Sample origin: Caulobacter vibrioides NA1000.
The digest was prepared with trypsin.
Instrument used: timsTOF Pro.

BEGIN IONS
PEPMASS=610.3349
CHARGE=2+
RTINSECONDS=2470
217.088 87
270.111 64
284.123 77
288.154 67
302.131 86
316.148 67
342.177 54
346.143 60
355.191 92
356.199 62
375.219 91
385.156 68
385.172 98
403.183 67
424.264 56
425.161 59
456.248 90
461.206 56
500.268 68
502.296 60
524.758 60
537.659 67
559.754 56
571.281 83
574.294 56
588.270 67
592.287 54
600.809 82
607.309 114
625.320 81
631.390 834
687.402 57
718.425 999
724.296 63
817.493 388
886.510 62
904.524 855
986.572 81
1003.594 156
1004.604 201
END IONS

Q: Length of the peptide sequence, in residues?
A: The peptide has 11 residues.

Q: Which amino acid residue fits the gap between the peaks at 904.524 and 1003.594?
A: Between the peaks lies a gap of 99.070, matching valine (V), for which the residue mass is 99.068.

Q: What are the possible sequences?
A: TDVSVSPFVLR, probability 99%

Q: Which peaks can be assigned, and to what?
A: a3 (288.154), b3 (316.148), b4-H2O (385.172), b4 (403.183), y9++ (502.296), b6-H2O (571.281), y5 (631.390), y6 (718.425), y7 (817.493), y8-H2O (886.510), y8 (904.524), y9-NH3 (986.572), y9 (1003.594)

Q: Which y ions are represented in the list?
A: y5, y6, y7, y8 and y9.

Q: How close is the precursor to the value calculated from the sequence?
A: The theoretical value, m/z 610.3377, yields a relative error of -4.6 ppm.